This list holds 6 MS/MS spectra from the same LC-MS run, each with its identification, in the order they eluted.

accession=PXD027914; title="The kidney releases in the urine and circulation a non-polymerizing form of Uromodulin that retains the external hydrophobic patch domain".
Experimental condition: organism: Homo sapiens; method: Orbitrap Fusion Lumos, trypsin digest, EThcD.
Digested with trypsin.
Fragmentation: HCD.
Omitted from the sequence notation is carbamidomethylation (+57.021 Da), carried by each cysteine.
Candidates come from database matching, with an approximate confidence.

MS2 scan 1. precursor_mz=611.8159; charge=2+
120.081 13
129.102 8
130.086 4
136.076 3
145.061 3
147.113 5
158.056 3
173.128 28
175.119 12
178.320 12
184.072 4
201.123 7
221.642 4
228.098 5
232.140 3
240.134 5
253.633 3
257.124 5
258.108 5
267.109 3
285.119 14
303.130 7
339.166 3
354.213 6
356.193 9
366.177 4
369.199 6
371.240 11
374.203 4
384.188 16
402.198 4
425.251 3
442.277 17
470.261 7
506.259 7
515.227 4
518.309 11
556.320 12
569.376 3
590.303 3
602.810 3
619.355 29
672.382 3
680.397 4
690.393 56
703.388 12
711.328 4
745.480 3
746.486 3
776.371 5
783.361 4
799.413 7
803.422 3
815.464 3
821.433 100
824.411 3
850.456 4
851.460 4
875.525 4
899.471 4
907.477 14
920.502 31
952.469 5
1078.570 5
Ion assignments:
mz,ion
120.081,Imm-F
145.061,b2
173.128,int(TV-CO)
175.119,y1
184.072,b3-H2O
201.123,int(TV)
285.119,b4-H2O
303.130,b4
354.213,y3-NH3
371.240,y3
374.203,a5
384.188,b5-H2O
402.198,b5
515.227,b6-H2O
518.309,y4
602.810,precursor-H2O^2
619.355,y5
672.382,y6-H2O
690.393,y6
803.422,y7-H2O
821.433,y7
920.502,y8
1078.570,y10
Candidates, best first:
#1 GSGTVMATFPVR, probability 0.99
Share of listed intensity explained: 63%

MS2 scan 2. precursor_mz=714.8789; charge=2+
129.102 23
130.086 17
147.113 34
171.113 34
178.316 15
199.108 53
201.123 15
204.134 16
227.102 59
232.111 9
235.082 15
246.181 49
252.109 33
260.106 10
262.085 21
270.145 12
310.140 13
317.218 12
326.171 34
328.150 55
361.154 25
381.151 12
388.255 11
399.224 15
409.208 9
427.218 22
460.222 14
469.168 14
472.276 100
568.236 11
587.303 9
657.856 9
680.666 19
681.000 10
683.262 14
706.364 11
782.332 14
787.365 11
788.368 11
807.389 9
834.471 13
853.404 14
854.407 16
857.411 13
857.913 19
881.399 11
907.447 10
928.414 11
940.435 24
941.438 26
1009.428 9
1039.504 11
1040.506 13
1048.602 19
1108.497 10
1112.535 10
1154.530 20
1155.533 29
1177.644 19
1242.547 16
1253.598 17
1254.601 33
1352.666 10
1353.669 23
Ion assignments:
mz,ion
129.102,y1-H2O
130.086,y1-NH3
147.113,y1
204.134,y2
235.082,b2-NH3
252.109,b2
317.218,y3
381.151,b3
388.255,y4
657.856,y12^2
706.364,precursor-NH3^2
834.471,y8
928.414,b8
1048.602,y10
1112.535,b10
1177.644,y11
Candidates, best first:
#1 NHETLGEFLALGK, probability 0.99
Share of listed intensity explained: 21%

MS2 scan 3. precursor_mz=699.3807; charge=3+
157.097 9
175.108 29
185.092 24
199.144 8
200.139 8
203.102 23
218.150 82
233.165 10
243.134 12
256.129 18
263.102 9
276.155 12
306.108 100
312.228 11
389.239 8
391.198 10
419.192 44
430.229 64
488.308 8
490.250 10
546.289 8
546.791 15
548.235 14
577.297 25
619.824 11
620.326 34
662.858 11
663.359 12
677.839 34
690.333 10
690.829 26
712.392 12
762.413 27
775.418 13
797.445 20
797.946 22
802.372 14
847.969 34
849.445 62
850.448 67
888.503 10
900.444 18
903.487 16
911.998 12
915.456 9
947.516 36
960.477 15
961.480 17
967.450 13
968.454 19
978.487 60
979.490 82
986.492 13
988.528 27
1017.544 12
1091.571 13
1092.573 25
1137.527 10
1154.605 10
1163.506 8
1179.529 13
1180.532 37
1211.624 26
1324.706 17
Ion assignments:
mz,ion
175.108,a2
185.092,b2-H2O
203.102,b2
256.129,b3-H2O
276.155,y2
389.239,y3
488.308,y4
662.858,y12^2
663.359,y12^2 13C
712.392,y13^2
775.418,y7
797.445,y15^2
797.946,y15^2 13C
847.969,y16^2
888.503,y8
903.487,y17-NH3^2
911.998,y17^2
947.516,y18^2
1017.544,y9
1154.605,y10
1211.624,y11
1324.706,y12
Candidates, best first:
#1 TTAQTGLVLGHEITGEVIEK, probability 0.99
Share of listed intensity explained: 26%

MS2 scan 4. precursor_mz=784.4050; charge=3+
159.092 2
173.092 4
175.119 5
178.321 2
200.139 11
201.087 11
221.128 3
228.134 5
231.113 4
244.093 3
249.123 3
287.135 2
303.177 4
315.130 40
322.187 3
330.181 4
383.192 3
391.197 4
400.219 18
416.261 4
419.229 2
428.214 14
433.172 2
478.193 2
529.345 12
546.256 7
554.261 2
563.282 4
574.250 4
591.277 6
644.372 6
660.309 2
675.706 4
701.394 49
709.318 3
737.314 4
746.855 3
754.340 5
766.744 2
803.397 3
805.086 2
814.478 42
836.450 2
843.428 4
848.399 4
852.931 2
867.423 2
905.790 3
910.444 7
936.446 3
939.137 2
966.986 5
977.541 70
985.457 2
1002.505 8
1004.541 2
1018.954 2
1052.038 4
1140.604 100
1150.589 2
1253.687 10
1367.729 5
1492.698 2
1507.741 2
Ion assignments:
mz,ion
200.139,y2-H2O
221.128,a2
231.113,b2-H2O
249.123,b2
330.181,b3-H2O
419.229,b4
746.855,y14^2
803.397,y15^2
848.399,y8
852.931,y16^2
910.444,y17^2
966.986,y18^2
985.457,y9
1002.505,y19^2
1052.038,y20^2
1492.698,y14
Candidates, best first:
#1 FTVALDVIGHELAHGVTEDEAK, probability 0.90
Share of listed intensity explained: 12%
Likely also present: AENIYYIGDLIQR, 2+, precursor 784.41. Ions: y1 175.119, b2 201.087, y2 303.177, b3 315.130, y3 416.261, b4 428.214, y4 529.345, b5 591.277, y5 644.372, y6 701.394, b6 754.340, y7 814.478, b7 867.423, y8 977.541, y9 1140.604, y10 1253.687, y11 1367.729

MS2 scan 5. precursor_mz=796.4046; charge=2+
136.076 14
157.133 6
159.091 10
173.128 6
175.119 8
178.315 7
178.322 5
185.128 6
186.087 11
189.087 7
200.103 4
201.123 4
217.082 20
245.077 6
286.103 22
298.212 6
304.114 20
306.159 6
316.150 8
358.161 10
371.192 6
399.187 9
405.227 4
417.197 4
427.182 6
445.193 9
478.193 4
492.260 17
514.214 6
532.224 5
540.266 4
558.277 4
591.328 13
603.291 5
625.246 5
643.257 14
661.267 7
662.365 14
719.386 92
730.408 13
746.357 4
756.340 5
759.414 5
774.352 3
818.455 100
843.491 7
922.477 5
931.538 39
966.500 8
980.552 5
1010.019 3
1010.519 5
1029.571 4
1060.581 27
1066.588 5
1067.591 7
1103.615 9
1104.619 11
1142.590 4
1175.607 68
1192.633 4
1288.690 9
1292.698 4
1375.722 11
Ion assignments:
mz,ion
173.128,int(SI-CO)
175.119,y1
189.087,a2
201.123,int(SI)
217.082,b2
245.077,int(DE)
286.103,b3-H2O
304.114,b3
306.159,y2
316.150,int(SID)
358.161,int(IDE)
399.187,b4-H2O
405.227,y3
417.197,b4
445.193,int(ESID)
492.260,y4
514.214,b5-H2O
532.224,b5
591.328,y5
643.257,b6-H2O
661.267,b6
662.365,y6
719.386,y7
746.357,a7
756.340,b7-H2O
774.352,b7
818.455,y8
931.538,y9
1060.581,y10
1175.607,y11
1288.690,y12
1375.722,y13
Candidates, best first:
#1 SESIDEIVGAVSVMR, probability 0.99
Share of listed intensity explained: 74%

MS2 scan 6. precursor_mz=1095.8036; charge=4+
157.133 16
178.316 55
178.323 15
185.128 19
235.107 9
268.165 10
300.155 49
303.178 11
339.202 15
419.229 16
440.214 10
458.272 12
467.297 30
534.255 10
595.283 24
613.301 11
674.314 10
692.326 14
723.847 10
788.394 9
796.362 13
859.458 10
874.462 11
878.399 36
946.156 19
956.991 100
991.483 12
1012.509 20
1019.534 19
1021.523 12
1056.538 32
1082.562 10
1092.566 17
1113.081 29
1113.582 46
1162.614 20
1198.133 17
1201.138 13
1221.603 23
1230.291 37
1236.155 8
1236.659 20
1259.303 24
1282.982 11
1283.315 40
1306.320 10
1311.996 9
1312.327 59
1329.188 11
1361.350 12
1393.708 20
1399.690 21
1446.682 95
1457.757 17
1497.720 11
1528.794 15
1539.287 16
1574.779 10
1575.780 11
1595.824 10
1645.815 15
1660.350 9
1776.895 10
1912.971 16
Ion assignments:
mz,ion
157.133,a2
185.128,b2
235.107,int(FS)
268.165,int(PGI)
300.155,b3
303.178,y2
339.202,int(PGIA)
467.297,int(PGIAK)
534.255,b5
595.283,y4
613.301,int(PAAMEL)
674.314,b7-H2O
692.326,b7
723.847,y12^2
878.399,y7
956.991,y17^2
991.483,y8
1012.509,y18-NH3^2
1056.538,y19^2
1113.081,y20^2
1113.582,y20^2 13C
1162.614,y21^2
1198.133,y22^2
1230.291,y33^3
1259.303,y34^3
1282.982,y35^3
1283.315,y35^3 13C
1311.996,y36^3
1446.682,y12
1574.779,y13
1575.780,y13 13C
1645.815,y14
1912.971,y17
Candidates, best first:
#1 LADFSASPAAMELYKENFAVLAQPGIAKPQTELPADYEQR, probability 0.90
Share of listed intensity explained: 62%